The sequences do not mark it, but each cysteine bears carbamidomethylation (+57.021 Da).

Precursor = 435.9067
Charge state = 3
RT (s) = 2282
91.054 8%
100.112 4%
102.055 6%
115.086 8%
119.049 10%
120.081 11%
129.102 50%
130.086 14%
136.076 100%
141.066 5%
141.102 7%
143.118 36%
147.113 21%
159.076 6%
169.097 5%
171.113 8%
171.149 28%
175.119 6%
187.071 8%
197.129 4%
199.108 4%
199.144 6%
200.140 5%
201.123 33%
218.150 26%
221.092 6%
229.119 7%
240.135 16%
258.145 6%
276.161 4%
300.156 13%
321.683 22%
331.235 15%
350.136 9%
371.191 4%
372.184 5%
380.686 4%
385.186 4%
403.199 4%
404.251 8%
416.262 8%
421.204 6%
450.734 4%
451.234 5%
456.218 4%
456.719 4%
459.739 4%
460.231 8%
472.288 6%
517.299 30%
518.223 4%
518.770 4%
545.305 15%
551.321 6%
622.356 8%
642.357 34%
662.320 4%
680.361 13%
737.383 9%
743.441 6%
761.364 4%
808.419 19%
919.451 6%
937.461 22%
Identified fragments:
- E immonium, 102.06
- F immonium, 120.08
- y1-H2O, 129.10
- y1-NH3, 130.09
- a2, 143.12
- y1, 147.11
- b2, 171.11
- y2-H2O, 258.15
- y4++, 276.16
- internal VEA, 300.16
- y3, 404.25
- y8-H2O++, 460.23
- y9++, 518.77
- y4, 551.32
- y5, 622.36
- y6, 737.38
- y7, 808.42
- y8-H2O, 919.45
- y8, 937.46
Best match: AVVVEADAFKEK 99%
Elemental formula: C59H96N14O19; Calculated mass: 1304.6976 Da; Bonds covered: 9 of 11; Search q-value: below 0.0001; Source protein: Zeta toxin domain-containing protein (KIW84_063677, A0A9D4WAH3); Neutral mass: 1304.698 Da; Residues the ladder does not order: A1-V2, K10-E11

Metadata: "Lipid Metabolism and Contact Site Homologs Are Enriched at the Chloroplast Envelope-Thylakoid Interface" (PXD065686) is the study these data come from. Origin (species): Lathyrus oleraceus. Conditions of this sample: material: chloroplast membrane fraction; extract: sucrose gradient membrane fraction, in-gel tryptic digest. The enzyme used for digestion was trypsin. Acquired on Orbitrap Eclipse.